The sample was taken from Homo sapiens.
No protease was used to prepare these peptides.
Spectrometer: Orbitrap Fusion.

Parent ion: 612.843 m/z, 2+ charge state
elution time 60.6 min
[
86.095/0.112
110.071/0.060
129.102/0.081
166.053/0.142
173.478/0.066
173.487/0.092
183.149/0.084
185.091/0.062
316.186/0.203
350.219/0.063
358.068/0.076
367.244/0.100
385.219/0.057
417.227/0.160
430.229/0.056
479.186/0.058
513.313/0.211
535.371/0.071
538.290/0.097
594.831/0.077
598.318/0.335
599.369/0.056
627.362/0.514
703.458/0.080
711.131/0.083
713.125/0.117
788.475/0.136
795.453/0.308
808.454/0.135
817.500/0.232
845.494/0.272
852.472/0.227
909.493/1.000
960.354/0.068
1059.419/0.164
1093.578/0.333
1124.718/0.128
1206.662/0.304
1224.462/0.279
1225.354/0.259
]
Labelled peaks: 316.186 is y3, 430.229 is y5, 598.318 is y7, 808.454 is y9, 417.227 is b3, 627.362 is b5, 795.453 is b7, 852.472 is b8, 909.493 is b9, 1093.578 is b11, 788.475 is b8-CH4SO, 845.494 is b9-CH4SO, 538.290 is b11-H2O^2, 599.369 is a5, 185.091 is internal PS, 86.095 is imm L/I
Assignment: RIM(+15.99)PLPAGGPSI
Conf.: very high
Modified residues: oxidation on M3 | Chemical formula: C54H93N15O15S | Calculated mass: 1223.6696 Da | Intensity explained: 58% | Backbone bonds with an ion: 6 of 11 | Source protein: Nuclear receptor corepressor 1 (NCOR1, O75376) | Order not shown by the fragments: R1-M3, P4-L5, P6-A7, P10-S11